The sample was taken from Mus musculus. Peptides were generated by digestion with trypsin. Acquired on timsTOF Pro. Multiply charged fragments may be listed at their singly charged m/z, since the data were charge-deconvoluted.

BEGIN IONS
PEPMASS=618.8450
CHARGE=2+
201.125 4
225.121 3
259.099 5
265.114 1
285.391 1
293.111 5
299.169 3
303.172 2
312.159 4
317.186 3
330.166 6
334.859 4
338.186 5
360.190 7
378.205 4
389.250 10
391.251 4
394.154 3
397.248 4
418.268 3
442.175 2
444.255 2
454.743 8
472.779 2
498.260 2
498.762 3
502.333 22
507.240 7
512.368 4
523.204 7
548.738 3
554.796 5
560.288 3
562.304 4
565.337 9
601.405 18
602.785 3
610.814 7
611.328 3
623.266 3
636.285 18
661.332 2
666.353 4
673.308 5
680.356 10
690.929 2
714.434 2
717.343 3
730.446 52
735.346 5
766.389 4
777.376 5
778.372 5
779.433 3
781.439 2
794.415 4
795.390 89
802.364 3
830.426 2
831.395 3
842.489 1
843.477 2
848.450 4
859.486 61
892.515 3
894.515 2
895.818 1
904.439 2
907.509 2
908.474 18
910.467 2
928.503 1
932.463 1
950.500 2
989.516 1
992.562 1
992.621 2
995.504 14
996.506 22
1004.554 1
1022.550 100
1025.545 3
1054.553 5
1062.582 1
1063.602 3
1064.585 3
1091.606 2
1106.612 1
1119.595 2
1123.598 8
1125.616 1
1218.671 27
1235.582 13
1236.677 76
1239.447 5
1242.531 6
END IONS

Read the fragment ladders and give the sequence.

Charge 2+ and m/z 618.8450 put the neutral mass of the precursor at 1235.675 Da.

From the C-terminus, the y series, with water plus one proton (19.018) as its origin:
y(n) 389.250: +370.232 = a gap of unknown composition
y(n) 502.333: +113.083 = L/I
y(n) 601.405: +99.072 = V
y(n) 730.446: +129.041 = E
y(n) 859.486: +129.040 = E
y(n) 1022.550: +163.064 = Y
y(n) 1123.598: +101.048 = T
Difference between MH+ and the last y ion: 113.08 = L/I

The b-ion series, read from the N-terminus, with a start of 1.007 (one proton):
b(n) 378.205: +377.198 = a gap of unknown composition
b(n) 507.240: +129.035 = E
b(n) 636.285: +129.045 = E
b(n) 735.346: +99.061 = V
b(n) 848.450: +113.104 = L/I
b(n) 1062.582: +214.132 = possibly L/I + T
The whole peptide (MH+ - H2O) lies 156.09 above the last b ion, matching R

So far the sequence reads LTYEEVL[214.132]R, with masses in place of the unread parts. Read L as L or I.

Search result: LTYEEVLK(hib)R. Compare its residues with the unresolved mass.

The gap of 214.132 is K(hib), calculated 214.132.
Calculated mass 1235.676 Da; observed 1235.675 Da.

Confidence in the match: 90%
Peak annotations: y2 +K(hib)R 389.25; y3 +L 502.33; y4 +V 601.41; y5 +E 730.45; y6 +E 859.49; y7 +Y 1022.55; y8 +T 1123.60; y8(2+) 562.30; b3 +LTY 378.21; b4 +E 507.24; b5 +E 636.29; b6 +V 735.35; b7 +L 848.45; b8 +K(hib) 1062.58; y7-H2O 1004.55; b3-H2O 360.19; b6-H2O 717.34; b7-H2O 830.43; precursor 1236.68; int(TYEE) 523.20